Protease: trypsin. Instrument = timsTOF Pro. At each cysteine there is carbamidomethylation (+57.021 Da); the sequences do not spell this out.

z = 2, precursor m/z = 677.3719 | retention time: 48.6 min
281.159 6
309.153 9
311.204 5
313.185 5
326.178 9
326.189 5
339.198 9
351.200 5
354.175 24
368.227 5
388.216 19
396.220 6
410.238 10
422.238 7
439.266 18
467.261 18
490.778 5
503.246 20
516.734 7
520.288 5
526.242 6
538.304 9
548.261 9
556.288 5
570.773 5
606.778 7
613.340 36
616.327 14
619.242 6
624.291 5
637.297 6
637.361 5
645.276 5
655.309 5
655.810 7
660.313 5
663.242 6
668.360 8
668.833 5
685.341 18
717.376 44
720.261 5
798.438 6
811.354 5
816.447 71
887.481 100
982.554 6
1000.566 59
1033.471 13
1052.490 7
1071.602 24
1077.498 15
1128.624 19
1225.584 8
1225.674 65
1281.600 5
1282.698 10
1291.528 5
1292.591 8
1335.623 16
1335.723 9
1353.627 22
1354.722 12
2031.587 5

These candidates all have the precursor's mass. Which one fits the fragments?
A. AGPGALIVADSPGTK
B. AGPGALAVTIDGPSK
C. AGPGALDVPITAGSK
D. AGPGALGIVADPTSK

AGPGALAVTIDGPSK, candidate B. b and y ions that find a matching peak: 9 for A, 16 for B, 9 for C and 11 for D.

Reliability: confident
Peaks accounted for: 388.216 is y4; 503.246 is y5 +D; 616.327 is y6 +I; 717.376 is y7 +T; 816.447 is y8 +V; 887.481 is y9 +A; 1000.566 is y10 +L; 1071.602 is y11 +A; 1128.624 is y12 +G; 1225.674 is y13 +P; 613.340 is y13++; 1282.698 is y14 +G; 354.175 is b5; 467.261 is b6 +L; 538.304 is b7 +A; 637.361 is b8 +V; 313.185 is y3-H2O; 798.438 is y8-H2O; 982.554 is y10-H2O; 520.288 is b7-H2O; 439.266 is a6; 668.360 is precursor-H2O++; 410.238 is internal PGALA